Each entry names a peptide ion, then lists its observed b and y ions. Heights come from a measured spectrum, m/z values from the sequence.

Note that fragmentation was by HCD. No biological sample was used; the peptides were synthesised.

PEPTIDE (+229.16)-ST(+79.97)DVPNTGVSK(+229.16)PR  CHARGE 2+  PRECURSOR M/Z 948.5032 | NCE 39
	175.119/16 "y1"
	272.172/24 "y2"
	317.202/20 "b1"
	592.851/28 "y9^2"
	613.243/47 "b3"
	642.385/20 "y10^2"
	712.312/12 "b4"
	716.462/10 "y4"
	872.552/16 "y6"
	1184.695/100 "y9"
	1283.763/64 "y10"
	1398.790/21 "y11"

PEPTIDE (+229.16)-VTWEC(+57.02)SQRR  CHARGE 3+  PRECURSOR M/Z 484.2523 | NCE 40
	166.114/3 "y2^2"
	175.119/100 "y1"
	230.143/4 "y3^2"
	273.659/7 "y4^2"
	329.239/44 "b1"
	331.220/3 "y2"
	353.674/28 "y5^2"
	418.196/4 "y6^2"
	430.286/85 "b2"
	511.235/6 "y7^2"
	546.311/4 "y4"
	561.759/22 "y8^2"
	616.366/44 "b3"
	706.341/4 "y5"
	745.408/29 "b4"
	835.384/3 "y6"
	905.439/3 "b5"
	1120.529/2 "b7"
	1122.511/3 "y8"

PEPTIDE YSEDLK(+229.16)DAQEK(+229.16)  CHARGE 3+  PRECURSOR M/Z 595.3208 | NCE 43
	251.103/20 "b2"
	376.276/100 "y1"
	495.172/4 "b4"
	505.318/54 "y2"
	588.853/21 "y6^2"
	633.377/35 "y3"
	645.395/21 "y7^2"
	702.909/11 "y8^2"
	704.414/28 "y4"
	767.430/9 "y9^2"
	810.946/8 "y10^2"
	819.441/16 "y5"

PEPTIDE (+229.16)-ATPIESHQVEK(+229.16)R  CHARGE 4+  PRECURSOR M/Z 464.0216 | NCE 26
	175.119/2 "y1"
	266.692/10 "y2^2"
	301.207/2 "b1"
	331.213/1 "y3^2"
	342.540/7 "y6^3"
	371.551/15 "y7^3"
	380.748/4 "y4^2"
	402.255/50 "b2"
	414.565/3 "y8^3"
	444.777/18 "y5^2"
	483.266/1 "b7^2"
	484.610/4 "y10^3"
	499.308/1 "b3"
	513.306/24 "y6^2"
	532.377/1 "y2"
	547.296/5 "b8^2"
	556.822/55 "y7^2"
	560.322/3 "b11^3"
	596.830/1 "b9^2"
	612.392/16 "b4"
	621.344/100 "y8^2"
	661.351/6 "b10^2"
	677.886/13 "y9^2"
	726.412/3 "y10^2"
	741.434/13 "b5"
	828.466/6 "b6"

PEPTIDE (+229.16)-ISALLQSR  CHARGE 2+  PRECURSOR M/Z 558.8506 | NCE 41
	175.119/51 "y1"
	262.151/8 "y2"
	343.254/26 "b1"
	390.210/7 "y3"
	430.286/24 "b2"
	501.323/71 "b3"
	503.294/6 "y4"
	614.407/100 "b4"
	616.378/8 "y5"
	687.415/11 "y6"
	727.492/38 "b5"
	774.447/52 "y7"
	855.550/8 "b6"

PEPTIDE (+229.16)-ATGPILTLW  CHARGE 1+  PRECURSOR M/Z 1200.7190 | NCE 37
	205.097/3 "y1"
	301.207/46 "b1"
	318.181/3 "y2"
	402.255/44 "b2"
	459.276/73 "b3"
	556.329/30 "b4"
	669.413/100 "b5"
	782.497/65 "b6"
	883.545/36 "b7"
	996.629/6 "b8"

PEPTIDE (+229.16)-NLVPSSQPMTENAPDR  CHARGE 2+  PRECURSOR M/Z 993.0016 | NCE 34
	175.119/16 "y1"
	344.213/30 "b1"
	387.199/6 "y3"
	457.297/80 "b2"
	458.236/3 "y4"
	556.366/100 "b3"
	572.279/9 "y5"
	701.321/1 "y6"
	715.322/2 "y13^2"
	740.450/2 "b5"
	802.369/2 "y7"
	827.482/2 "b6"
	955.541/8 "b7"
	1030.462/12 "y9"
	1158.521/2 "y10"
	1183.634/1 "b9"
	1245.553/3 "y11"
	1332.585/3 "y12"
	1429.638/66 "y13"
	1528.706/8 "y14"
	1641.790/2 "y15"

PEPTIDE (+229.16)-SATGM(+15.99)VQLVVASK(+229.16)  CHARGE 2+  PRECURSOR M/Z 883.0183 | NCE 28
	317.202/34 "b1"
	376.276/48 "y1"
	388.239/44 "b2"
	463.308/81 "y2"
	489.287/44 "b3"
	534.345/100 "y3"
	546.308/20 "b4"
	633.413/96 "y4"
	693.344/27 "b5"
	732.482/58 "y5"
	792.412/30 "b6"
	845.566/44 "y6"
	920.471/27 "b7"
	973.624/37 "y7"
	1033.555/25 "b8"
	1072.693/16 "y8"
	1132.623/25 "b9"
	1231.692/21 "b10"
	1276.750/11 "y10"
	1302.729/12 "b11"
	1377.797/5 "y11"
	1389.761/4 "b12"
	1448.834/4 "y12"

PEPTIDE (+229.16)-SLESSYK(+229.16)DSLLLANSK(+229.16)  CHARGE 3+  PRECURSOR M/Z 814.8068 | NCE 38
	317.202/46 "b1"
	376.276/73 "y1"
	430.286/27 "b2"
	463.308/59 "y2"
	559.329/37 "b3"
	577.351/51 "y3"
	627.361/17 "b7^2"
	646.361/15 "b4"
	648.388/78 "y4"
	684.874/100 "b8^2"
	728.390/59 "b9^2"
	733.393/15 "b5"
	761.472/51 "y5"
	773.982/7 "y10^2"
	784.932/68 "b10^2"
	841.474/56 "b11^2"
	874.556/34 "y6"
	896.456/5 "b6"
	898.016/32 "b12^2"
	899.030/20 "y12^2"
	933.535/17 "b13^2"
	942.546/10 "y13^2"
	990.556/7 "b14^2"
	1074.672/22 "y8"
	1189.699/7 "y9"

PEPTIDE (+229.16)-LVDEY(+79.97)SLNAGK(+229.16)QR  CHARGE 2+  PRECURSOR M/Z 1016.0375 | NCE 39
	175.119/22 "y1"
	303.178/9 "y2"
	343.254/100 "b1"
	442.323/50 "b2"
	551.830/2 "y8^2"
	557.350/97 "b3"
	660.435/6 "y3"
	673.345/2 "y9^2"
	686.392/24 "b4"
	717.457/16 "y4"
	737.866/8 "y10^2"
	788.494/18 "y5"
	795.380/3 "y11^2"
	844.914/5 "y12^2"
	864.952/3 "b11^2"
	902.537/12 "y6"
	928.982/7 "b12^2"
	1102.653/7 "y8"
	1129.538/2 "b7"
	1243.581/5 "b8"
	1345.683/3 "y9"
	1474.725/5 "y10"
	1589.752/3 "y11"
	1688.821/2 "y12"

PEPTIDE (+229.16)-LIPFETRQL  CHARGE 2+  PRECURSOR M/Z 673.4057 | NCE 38
	260.160/2 "y2"
	343.254/100 "b1"
	416.262/3 "y3"
	445.740/2 "y7^2"
	456.338/86 "b2"
	517.309/37 "y4"
	543.829/16 "b7^2"
	646.352/2 "y5"
	700.460/10 "b4"
	793.420/3 "y6"
	829.502/20 "b5"
	890.473/68 "y7"
	930.550/4 "b6"
	1003.557/20 "y8"

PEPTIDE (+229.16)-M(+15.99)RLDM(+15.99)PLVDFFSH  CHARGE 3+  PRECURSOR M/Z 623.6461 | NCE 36
	156.077/100 "y1"
	243.109/38 "y2"
	381.212/14 "b4^2"
	390.177/5 "y3"
	454.730/4 "b5^2"
	537.246/6 "y4"
	559.799/5 "b7^2"
	609.333/2 "b8^2"
	652.273/3 "y5"
	666.846/24 "b9^2"
	740.380/6 "b10^2"
	751.341/2 "y6"
	761.418/3 "b4"
	813.915/1 "b11^2"
	961.478/2 "y8"